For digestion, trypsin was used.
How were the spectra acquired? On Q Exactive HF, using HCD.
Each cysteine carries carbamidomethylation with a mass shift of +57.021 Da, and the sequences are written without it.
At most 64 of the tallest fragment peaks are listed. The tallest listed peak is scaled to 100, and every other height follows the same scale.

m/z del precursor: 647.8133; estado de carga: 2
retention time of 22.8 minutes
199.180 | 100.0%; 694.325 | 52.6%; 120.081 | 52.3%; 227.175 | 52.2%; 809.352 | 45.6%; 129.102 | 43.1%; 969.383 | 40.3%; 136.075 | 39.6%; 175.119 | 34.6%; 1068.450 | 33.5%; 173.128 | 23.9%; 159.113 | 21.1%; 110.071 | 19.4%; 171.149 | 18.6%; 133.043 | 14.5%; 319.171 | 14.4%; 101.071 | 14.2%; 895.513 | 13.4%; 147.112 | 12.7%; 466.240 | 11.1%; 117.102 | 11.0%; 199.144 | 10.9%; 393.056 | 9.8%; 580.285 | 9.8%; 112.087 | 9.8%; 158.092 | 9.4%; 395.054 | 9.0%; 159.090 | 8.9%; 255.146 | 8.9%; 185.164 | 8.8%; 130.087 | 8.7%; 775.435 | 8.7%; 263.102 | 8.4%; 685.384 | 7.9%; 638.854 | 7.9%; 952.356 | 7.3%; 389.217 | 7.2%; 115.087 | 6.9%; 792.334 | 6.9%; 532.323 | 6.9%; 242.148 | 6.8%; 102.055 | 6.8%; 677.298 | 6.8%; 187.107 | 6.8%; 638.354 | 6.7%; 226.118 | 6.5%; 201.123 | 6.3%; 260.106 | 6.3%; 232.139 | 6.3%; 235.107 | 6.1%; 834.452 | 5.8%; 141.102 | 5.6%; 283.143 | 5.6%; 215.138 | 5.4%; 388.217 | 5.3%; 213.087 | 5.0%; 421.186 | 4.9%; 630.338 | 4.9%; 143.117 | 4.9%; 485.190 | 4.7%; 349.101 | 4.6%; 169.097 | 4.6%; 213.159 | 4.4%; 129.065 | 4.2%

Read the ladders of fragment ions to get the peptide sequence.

Precursor (2+) at m/z 647.8133: neutral mass 1293.612 Da.

Reading from the C-terminal end, the y series starts at water plus a proton (19.018):
y1 175.119: +156.101 = R
y2 232.139: +57.020 = G
y3 319.171: +87.032 = S
y4 466.240: +147.069 = F
y5 580.285: +114.045 = N
y6 694.325: +114.040 = N
y7 809.352: +115.027 = a mass that would fit D
y8 969.383: +160.031 = C(+57.02)
y9 1068.450: +99.067 = V
Step from the last y ion to MH+: 226.17 = a mass that would fit L/I + L/I

These singly charged ions give only part of the sequence: [226.17]VC[115.027]NNFSGR.

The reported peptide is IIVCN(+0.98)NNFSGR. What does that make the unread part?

226.17 Da is II, whose residues add up to 226.168.
115.027 Da is N(+0.98), whose residues add up to 115.027.
Whole peptide: calculated 1293.614 Da, measured 1293.612.

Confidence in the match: 99%
Peaks accounted for:
m/z 175.119: y1
m/z 232.139: y2
m/z 319.171: y3
m/z 466.240: y4
m/z 580.285: y5
m/z 694.325: y6
m/z 809.352: y7
m/z 969.383: y8
m/z 485.190: y8^2+
m/z 1068.450: y9
m/z 227.175: b2
m/z 158.092: y1-NH3
m/z 677.298: y6-NH3
m/z 952.356: y8-NH3
m/z 199.180: a2
m/z 185.164: internal IV-CO
m/z 213.159: internal IV
m/z 235.107: internal FS
m/z 260.106: internal VC
m/z 112.087: imm(R-NH3)
m/z 120.081: imm(F)
m/z 133.043: imm(C(cam))